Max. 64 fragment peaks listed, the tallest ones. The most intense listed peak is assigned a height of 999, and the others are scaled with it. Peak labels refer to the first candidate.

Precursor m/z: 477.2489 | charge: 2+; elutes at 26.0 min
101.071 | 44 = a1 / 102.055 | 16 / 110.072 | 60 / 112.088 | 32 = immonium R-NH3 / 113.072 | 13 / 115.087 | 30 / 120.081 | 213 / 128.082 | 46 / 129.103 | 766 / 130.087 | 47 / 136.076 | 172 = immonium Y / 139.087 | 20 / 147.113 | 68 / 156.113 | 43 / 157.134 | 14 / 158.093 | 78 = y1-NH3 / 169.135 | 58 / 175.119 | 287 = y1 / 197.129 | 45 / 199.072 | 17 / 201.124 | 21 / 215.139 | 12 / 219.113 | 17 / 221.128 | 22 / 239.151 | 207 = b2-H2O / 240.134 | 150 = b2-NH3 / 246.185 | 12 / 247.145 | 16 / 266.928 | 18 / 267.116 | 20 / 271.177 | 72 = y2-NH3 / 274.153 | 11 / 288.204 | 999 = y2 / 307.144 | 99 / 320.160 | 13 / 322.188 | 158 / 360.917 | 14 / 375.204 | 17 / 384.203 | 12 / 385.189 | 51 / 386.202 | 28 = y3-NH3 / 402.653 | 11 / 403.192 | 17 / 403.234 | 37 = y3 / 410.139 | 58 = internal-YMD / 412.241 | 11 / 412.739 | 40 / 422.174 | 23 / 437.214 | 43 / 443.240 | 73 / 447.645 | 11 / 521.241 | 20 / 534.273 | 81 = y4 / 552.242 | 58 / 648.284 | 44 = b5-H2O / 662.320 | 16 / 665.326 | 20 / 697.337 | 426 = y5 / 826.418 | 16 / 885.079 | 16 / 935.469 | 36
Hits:
  QKYMDLR (prob. 99%)
Modified residues: none | Chemical formula: C41H68N12O12S | Monoisotopic mass: 952.4800 Da | Precursor error: +3.4 ppm | Bonds covered: 5 of 6 | Precursor neutral mass: 952.483 Da

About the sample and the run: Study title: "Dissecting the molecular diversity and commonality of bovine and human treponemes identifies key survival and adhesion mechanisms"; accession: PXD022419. Recorded for this sample: material: cell pellet. The proteins had been digested by trypsin. Recorded on Q Exactive.